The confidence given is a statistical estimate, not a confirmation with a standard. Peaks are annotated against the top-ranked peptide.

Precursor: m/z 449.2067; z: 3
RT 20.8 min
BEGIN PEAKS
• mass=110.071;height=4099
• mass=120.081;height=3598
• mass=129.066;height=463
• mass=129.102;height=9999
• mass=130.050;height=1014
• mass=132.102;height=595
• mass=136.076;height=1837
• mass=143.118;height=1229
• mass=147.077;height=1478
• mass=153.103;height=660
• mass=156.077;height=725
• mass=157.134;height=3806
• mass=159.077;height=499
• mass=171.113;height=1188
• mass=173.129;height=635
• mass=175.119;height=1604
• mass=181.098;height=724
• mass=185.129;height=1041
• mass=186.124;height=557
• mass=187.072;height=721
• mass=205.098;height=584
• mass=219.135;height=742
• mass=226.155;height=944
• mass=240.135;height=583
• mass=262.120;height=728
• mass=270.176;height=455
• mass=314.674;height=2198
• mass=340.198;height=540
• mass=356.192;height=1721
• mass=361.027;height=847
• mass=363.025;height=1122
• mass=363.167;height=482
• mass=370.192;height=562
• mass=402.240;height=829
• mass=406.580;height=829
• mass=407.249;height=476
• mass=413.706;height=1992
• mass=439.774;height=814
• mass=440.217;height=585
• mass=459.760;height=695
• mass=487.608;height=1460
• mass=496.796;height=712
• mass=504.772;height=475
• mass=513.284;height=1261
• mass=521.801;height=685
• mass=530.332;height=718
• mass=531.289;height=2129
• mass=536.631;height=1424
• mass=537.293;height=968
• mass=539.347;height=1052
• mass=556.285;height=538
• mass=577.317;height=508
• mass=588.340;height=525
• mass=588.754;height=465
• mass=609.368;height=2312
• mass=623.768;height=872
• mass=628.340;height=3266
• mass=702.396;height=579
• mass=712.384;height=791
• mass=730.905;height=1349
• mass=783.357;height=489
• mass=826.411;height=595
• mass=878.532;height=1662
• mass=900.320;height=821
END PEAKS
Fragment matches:
y1 +L: 132.102
y2 +S: 219.135
y12 2+: 623.768
b2 +VA: 171.113
b2-H2O: 153.103
a2: 143.118
Imm-H: 110.071
Proposed sequence: VADESHAGCEKSL (90%)
Molecular formula: C54H88N16O22S
Calculated monoisotopic mass: 1344.5980 Da
Bonds covered: 4 of 12
From protein: Albumin (ALB, P02769)
Organism: Bos taurus
Neutral mass: 1344.598 Da
Stretches of unproven order: D3-K11

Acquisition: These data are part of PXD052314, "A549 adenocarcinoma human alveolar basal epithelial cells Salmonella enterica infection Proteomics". Species listed for the study: Escherichia coli and Homo sapiens. No enzymatic digestion preceded the measurement of these peptides. Mass spectrometer Orbitrap Exploris 480, fragmentation HCD.